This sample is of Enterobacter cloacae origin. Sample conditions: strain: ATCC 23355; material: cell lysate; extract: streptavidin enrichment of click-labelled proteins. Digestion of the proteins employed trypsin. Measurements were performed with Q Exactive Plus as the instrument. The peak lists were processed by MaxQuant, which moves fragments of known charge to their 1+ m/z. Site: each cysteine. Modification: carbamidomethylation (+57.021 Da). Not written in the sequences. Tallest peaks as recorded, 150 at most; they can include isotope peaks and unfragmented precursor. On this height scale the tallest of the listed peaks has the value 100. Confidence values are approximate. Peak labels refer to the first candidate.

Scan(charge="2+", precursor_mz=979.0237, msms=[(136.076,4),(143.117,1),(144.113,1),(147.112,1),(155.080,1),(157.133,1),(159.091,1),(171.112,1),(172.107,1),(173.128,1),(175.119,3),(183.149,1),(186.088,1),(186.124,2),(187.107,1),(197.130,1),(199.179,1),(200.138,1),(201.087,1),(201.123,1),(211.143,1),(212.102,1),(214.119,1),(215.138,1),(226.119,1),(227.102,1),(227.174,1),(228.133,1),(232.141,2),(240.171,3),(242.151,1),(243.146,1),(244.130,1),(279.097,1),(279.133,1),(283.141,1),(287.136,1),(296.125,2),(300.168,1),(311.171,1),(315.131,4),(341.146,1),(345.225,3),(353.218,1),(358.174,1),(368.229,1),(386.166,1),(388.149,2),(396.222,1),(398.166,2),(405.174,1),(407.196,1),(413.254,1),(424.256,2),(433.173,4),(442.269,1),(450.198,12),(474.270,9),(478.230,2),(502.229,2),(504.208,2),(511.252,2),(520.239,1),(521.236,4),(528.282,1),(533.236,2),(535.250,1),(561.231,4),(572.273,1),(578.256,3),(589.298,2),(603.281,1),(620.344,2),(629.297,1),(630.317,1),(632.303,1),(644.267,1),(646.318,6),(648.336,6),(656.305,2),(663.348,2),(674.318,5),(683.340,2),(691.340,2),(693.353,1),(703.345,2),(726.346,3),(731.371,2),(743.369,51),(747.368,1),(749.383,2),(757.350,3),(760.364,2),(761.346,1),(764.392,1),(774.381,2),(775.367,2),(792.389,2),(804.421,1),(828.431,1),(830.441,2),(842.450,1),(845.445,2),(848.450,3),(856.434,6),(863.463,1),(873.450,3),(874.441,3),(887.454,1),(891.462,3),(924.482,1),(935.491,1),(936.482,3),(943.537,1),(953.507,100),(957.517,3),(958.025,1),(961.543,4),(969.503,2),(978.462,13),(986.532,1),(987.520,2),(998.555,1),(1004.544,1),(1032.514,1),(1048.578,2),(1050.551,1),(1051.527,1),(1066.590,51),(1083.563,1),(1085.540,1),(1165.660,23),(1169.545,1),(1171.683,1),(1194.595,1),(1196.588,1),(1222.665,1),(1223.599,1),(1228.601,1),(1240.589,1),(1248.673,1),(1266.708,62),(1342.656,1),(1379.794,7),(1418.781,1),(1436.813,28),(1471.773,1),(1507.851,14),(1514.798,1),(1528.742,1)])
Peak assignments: 175.119 y1 +R, 232.141 y2 +G, 345.225 y3 +L, 474.270 y4 +E, 589.298 y5 +D, 646.318 y6 +G, 743.369 y7 +P, 953.507 y9 +PI, 1066.590 y10 +L, 1165.660 y11 +V, 1266.708 y12 +T, 1379.794 y13 +I, 1436.813 y14 +G, 1507.851 y15 +A, 279.097 b2 +YD, 450.198 b3 +K(carb), 521.236 b4 +A, 578.256 b5 +G, 691.340 b6 +I, 792.389 b7 +T, 891.462 b8 +V, 1004.544 b9 +L, 863.463 b16²⁺, 572.273 y5-NH3, 726.346 y7-NH3, 935.491 y9-H2O, 936.482 y9-NH3, 1048.578 y10-H2O, 433.173 b3-NH3, 504.208 b4-NH3, 561.231 b5-NH3, 674.318 b6-NH3, 774.381 b7-H2O, 775.367 b7-NH3, 873.450 b8-H2O, 986.532 b9-H2O, 987.520 b9-NH3, 663.348 a6, 764.392 a7, 143.117 int GI-CO, 155.080 int PG, 171.112 int GI, 173.128 int TV-CO, 183.149 int LP-CO, 197.130 int IT-H2O, 201.123 int TV, 211.143 int LP, 215.138 int IT, 242.151 int AGI, 243.146 int K(carb)A, 287.136 int DK(carb), 300.168 int K(carb)AG, 358.174 int DK(carb)A, 413.254 int K(carb)AGI, 136.076 immonium Y
Candidate peptides:
#1 YDK(carb)AGITVLPIPGDELGR | 90%
PTMs: carbamylation on K3 | Error: +0.6 ppm | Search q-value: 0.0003